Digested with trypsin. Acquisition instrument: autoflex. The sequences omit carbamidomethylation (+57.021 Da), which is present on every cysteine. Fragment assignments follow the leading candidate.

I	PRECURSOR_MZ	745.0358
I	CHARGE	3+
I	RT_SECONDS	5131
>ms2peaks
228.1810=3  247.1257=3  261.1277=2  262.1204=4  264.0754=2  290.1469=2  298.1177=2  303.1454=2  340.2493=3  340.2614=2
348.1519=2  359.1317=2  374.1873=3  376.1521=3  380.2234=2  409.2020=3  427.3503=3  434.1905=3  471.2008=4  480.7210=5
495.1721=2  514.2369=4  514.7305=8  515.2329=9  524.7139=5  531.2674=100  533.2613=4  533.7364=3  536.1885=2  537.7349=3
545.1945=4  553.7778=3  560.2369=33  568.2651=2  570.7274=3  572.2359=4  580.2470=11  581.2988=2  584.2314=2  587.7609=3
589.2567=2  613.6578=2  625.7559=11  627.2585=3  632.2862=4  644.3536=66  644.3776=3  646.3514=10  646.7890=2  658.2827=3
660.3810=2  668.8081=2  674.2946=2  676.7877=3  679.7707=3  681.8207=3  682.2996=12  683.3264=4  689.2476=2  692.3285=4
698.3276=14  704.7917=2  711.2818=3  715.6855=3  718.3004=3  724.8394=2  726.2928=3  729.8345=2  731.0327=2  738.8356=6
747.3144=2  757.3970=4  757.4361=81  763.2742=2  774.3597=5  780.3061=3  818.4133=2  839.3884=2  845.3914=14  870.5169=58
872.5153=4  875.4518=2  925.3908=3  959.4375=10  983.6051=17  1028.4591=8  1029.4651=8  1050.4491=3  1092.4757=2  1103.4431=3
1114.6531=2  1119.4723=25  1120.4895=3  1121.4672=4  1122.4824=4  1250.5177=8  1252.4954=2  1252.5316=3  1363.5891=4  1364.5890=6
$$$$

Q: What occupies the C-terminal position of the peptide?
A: Arginine [R].

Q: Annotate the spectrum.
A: 531.2674 y4, 644.3536 y5 +L, 757.4361 y6 +L, 870.5169 y7 +I, 983.6051 y8 +L, 1114.6531 y9 +M, 471.2008 b5, 698.3276 b7 +LN, 845.3914 b8 +F, 959.4375 b9 +N, 1119.4723 b10 +C, 1250.5177 b11 +M, 1363.5891 b12 +L, 514.2369 y4-NH3, 262.1204 NF internal, 340.2614 LIL internal, 536.1885 NFNC internal, 1364.5890 b12 iso1

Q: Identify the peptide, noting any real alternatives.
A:
#1 APAACLNFNCMLILLPVCR, 0.98

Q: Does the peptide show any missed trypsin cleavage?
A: Zero.